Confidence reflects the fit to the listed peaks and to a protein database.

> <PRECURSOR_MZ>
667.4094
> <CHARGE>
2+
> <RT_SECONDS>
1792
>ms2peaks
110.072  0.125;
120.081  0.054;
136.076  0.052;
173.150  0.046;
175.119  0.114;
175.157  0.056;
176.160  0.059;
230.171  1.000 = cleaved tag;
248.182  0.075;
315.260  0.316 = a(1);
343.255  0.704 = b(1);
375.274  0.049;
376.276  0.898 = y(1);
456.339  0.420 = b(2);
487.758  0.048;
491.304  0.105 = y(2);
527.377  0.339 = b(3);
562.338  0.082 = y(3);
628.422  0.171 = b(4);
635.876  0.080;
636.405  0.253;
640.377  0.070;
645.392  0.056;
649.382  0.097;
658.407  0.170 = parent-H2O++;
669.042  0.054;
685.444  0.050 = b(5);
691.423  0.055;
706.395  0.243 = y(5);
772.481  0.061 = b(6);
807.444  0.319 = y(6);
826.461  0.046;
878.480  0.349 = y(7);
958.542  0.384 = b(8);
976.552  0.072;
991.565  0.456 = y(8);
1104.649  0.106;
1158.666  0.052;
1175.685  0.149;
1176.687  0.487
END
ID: [TMT6plex]-ILATGSADK[TMT6plex]
Confidence: secure, 99%
Formula: C53[13C]8H106N12[15N]2O18
Cleavages seen: 8 of 8
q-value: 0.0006
Taxon: Rattus norvegicus
Observed mass: 1332.804 Da
Cleavage: one end was not made by the enzyme

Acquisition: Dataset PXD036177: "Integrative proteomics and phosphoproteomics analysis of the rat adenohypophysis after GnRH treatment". The sample derives from Rattus norvegicus. Recorded for this sample: material: adenohypophysis; multiplexed conditions: negative control and GnRH (gonadorelin) treated. Protein cleavage by trypsin. Spectra were recorded on Q Exactive HF using HCD fragmentation.